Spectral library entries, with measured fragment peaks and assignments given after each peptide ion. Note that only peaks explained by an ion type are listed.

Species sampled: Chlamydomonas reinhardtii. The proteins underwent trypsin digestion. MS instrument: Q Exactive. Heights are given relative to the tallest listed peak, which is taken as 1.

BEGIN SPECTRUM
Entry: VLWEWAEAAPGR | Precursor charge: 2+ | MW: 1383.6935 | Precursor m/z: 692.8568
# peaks
312.168=0.25[y3-NH3+]  329.192=0.11[y3+]  471.265=0.31[y5+]  528.287=0.16[b4+]  600.313=0.22[y6+]
671.343=0.66[y7+]  857.431=1.00[y8+]  986.475=0.12[y9+]
END SPECTRUM
ID confidence: 99%

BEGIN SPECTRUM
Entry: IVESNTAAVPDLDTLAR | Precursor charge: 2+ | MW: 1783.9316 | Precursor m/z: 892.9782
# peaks
342.197=0.04[b3+]  374.165=0.05[internal SNTA]  411.221=0.03[b4-H2O+]  460.281=0.06[y4+]  500.282=0.03[y9++]
525.270=0.02[b5-H2O+]  526.252=0.03[b5-NH3+]  543.281=0.04[b5+]  616.333=0.02[a6+]  626.312=0.05[b6-H2O+]
627.298=0.02[b6-NH3+]  644.325=0.04[b6+]  670.348=0.03[y13-NH3++]  688.401=0.04[y6+]  697.342=0.13[b7-H2O+]
758.401=0.04[a8+]  768.401=0.08[b8-H2O+]  769.378=0.07[b8-NH3+]  778.389=0.03[y15-NH3++]  786.397=0.10[b8+]
867.468=0.04[b9-H2O+]  868.443=0.06[b9-NH3+]  885.465=0.09[b9+]  900.477=1.00[y8+]  999.554=0.06[y9+]
1053.545=0.02[y10-NH3+]  1070.588=0.15[y10+]  1141.622=0.13[y11+]  1242.670=0.07[y12+]  1443.747=0.02[y14+]
1572.762=0.02[y15+]
END SPECTRUM
ID confidence: 99%